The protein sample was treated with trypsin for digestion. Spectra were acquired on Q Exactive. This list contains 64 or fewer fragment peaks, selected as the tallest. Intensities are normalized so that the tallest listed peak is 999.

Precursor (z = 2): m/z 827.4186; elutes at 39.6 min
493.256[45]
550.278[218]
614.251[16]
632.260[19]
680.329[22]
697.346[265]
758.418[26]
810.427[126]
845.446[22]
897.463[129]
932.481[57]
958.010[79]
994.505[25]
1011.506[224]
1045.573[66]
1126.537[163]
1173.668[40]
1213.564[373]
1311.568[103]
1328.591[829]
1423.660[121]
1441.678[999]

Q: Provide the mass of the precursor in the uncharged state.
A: Taking the proton mass 1.00728 off the m/z and then multiplying by 2 gives 1652.823 Da.

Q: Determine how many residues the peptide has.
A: Its length is 15 residues.

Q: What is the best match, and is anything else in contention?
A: IVLDSDNSLFGGFNR
Confidence: 99%
Close rivals: none

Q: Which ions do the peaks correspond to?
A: 493.256: y4, 550.278: y5, 697.346: y6, 810.427: y7, 897.463: y8, 1011.506: y9, 1126.537: y10, 1213.564: y11, 1328.591: y12, 1441.678: y13, 1311.568: y12-NH3, 1423.660: y13-H2O
Probable second peptide in the scan: IITHPNFNGNTLDNDIMLIKLSSPATLNSR (4+, m/z 828.19): 758.418: y7, 932.481: y9, 1045.573: y10, 1173.668: y11